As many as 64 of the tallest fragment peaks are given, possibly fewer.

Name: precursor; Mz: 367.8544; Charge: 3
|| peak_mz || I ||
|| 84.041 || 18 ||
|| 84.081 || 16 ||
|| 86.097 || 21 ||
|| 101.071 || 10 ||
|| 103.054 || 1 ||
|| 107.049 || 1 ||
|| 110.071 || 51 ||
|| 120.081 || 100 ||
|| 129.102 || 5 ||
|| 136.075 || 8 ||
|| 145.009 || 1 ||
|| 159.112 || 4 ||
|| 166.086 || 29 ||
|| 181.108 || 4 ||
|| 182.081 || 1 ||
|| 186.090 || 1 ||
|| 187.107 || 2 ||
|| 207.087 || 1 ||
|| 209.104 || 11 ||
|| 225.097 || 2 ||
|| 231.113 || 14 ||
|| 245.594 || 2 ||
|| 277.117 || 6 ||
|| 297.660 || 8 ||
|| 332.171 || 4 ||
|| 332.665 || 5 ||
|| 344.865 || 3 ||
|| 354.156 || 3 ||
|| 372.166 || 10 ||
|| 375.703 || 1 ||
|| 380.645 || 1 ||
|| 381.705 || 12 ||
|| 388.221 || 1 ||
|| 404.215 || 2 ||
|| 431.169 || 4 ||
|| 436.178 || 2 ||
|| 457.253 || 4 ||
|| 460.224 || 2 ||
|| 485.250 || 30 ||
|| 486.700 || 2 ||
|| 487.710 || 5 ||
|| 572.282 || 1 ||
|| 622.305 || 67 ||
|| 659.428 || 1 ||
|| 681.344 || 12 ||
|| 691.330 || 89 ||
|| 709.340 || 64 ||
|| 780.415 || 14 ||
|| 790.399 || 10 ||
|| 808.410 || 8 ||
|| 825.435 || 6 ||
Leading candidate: HAYIHSVQF [0.99]
Modified residues: none | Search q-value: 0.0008 | From protein: Ubiquitin carboxyl-terminal hydrolase 39 (USP39, Q53GS9) | Species: Homo sapiens | Stretches of unproven order: H1-A2
Assigned peaks:
166.086 → y1
209.104 → b2
372.166 → b3
485.250 → b4
622.305 → b5
709.340 → b6
808.410 → b7
277.117 → y2-NH3
354.156 → b3-H2O
691.330 → b6-H2O
790.399 → b7-H2O
460.224 → b8-NH3²⁺
181.108 → a2
457.253 → a4
681.344 → a6
780.415 → a7
159.112 → int(SV-CO)
187.107 → int(SV)
207.087 → int(HS-H2O)
225.097 → int(HS)
86.097 → L/I immonium
101.071 → Q immonium
110.071 → H immonium
120.081 → F immonium
136.075 → Y immonium

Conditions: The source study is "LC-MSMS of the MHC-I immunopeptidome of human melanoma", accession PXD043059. Material from Homo sapiens was analysed. Undigested sample; no protease applied. Instrument: orbitrap.